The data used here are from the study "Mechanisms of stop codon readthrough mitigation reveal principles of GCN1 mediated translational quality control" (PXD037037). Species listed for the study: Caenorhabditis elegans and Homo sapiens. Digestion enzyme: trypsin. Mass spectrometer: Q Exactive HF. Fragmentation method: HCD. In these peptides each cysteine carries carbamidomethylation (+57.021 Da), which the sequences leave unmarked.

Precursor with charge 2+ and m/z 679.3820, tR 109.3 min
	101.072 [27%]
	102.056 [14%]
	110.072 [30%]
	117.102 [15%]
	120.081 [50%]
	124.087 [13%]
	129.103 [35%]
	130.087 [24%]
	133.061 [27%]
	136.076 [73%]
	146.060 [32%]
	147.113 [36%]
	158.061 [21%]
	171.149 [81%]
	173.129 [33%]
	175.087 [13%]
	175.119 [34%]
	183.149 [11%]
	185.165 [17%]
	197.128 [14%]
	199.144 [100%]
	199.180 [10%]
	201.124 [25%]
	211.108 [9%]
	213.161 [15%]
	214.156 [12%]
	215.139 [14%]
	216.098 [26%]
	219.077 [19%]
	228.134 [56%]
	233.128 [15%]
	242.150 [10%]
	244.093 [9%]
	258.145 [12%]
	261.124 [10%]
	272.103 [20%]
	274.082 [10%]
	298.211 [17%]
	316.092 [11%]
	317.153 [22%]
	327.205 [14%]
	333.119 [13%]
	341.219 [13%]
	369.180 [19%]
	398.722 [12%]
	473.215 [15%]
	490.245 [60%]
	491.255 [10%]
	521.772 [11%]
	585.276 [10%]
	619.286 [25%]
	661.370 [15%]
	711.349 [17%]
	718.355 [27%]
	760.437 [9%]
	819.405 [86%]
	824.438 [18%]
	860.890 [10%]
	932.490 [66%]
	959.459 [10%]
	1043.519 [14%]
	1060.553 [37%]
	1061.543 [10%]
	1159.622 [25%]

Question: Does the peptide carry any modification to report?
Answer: No modifications to list.

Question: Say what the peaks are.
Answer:
- 175.119: y1
- 490.245: y4
- 619.286: y5
- 718.355: y6
- 819.405: y7
- 932.490: y8
- 1060.553: y9
- 1159.622: y10
- 199.144: b2
- 298.211: b3
- 473.215: y4-NH3
- 1043.519: y9-NH3
- 521.772: y9-H2O^2
- 171.149: a2
- 327.205: internal VVQ
- 341.219: internal VQL
- 101.072: imm. Q
- 102.056: imm. E

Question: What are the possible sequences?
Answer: VVVQLTVEPMSR (0.99)

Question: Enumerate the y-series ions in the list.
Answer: y1, y4, y5, y6, y7, y8, y9 and y10.

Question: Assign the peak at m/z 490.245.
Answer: The ion observed at m/z 490.245 is y4. It represents the last 4 residues (PMSR), charge 1+.

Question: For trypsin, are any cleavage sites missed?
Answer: No site was missed.

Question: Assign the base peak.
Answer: At m/z 199.144: b2, corresponding to the first 2 residues (VV), charge 1+.